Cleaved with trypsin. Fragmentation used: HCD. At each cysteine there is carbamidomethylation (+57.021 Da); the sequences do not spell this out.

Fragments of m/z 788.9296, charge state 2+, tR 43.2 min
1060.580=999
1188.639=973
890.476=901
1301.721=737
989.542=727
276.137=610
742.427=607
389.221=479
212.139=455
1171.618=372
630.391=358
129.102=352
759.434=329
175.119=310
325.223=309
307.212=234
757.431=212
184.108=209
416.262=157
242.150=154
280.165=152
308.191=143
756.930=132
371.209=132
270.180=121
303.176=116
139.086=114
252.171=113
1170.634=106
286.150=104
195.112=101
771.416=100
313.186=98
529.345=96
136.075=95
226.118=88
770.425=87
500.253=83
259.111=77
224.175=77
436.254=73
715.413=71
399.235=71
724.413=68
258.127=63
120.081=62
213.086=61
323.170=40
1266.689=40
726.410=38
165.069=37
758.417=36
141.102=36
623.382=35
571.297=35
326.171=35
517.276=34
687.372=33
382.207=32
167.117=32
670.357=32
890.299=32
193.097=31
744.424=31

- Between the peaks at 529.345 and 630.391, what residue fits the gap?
  The residue mass of threonine (T) is 101.048, which matches the gap of 101.046.

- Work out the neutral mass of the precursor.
  1575.845 Da, found by subtracting 1.00728 from the m/z and multiplying the difference by 2.

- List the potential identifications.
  {"M[Oxidation]KLQAVMETLLQR": "almost certain"}

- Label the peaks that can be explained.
  y9	1060.580
y10	1188.639
y7	890.476
y11	1301.721
y8	989.542
b2	276.137
b3	389.221
b2-CH4SO	212.139
y10-NH3	1171.618
y5	630.391
y6	759.434
y1	175.119
b3-CH4SO	325.223
p-CH4SO^2 isotope	757.431
y3	416.262
int. LQ	242.150
p-CH4SO^2	756.930
b3-H2O	371.209
y2	303.176
y10-H2O	1170.634
y2-NH3	286.150
int. LQA	313.186
y4	529.345
b4-NH3	500.253
b2-NH3	259.111
y12^2	715.413
y3-NH3	399.235
b2-H2O	258.127
b6-CH4SO	623.382
b4	517.276
b6-NH3	670.357

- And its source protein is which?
  AT-rich interactive domain-containing protein 3A (ARID3A, Q99856), residues 1 to 13.